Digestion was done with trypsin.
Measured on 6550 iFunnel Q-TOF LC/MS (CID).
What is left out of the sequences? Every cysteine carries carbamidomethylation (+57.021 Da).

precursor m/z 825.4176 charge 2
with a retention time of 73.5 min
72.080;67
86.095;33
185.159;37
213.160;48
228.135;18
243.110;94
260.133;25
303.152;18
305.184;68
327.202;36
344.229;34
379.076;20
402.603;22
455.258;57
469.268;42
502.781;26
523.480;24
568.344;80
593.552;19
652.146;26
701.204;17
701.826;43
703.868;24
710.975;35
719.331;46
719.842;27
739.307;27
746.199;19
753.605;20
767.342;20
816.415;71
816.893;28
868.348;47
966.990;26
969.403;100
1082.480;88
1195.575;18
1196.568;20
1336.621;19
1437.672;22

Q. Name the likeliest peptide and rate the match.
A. VLNQLLTEMDGMSAK (prob. 0.99)

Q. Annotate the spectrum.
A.
969.40  y9
243.11  internal NQ
1082.48  y10
568.34  b5
816.42  prec-H2O²⁺
305.18  y3
72.08  Imm-V
455.26  b4
213.16  b2
868.35  y8
719.33  y13²⁺
327.20  b3
86.10  Imm-L/I
816.89  prec-NH3²⁺
739.31  y7
1437.67  y13
1196.57  y11 M+1
1195.58  y11
228.14  internal LN

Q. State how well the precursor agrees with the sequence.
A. Calculated m/z 825.4155 implies an error of +2.6 ppm.

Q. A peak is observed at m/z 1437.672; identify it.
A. m/z: 1437.672 | Ion: y13 | Description: the last 13 residues (NQLLTEMDGMSAK), charge 1+

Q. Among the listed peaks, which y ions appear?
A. y3, y7, y8, y9, y10, y11 and y13.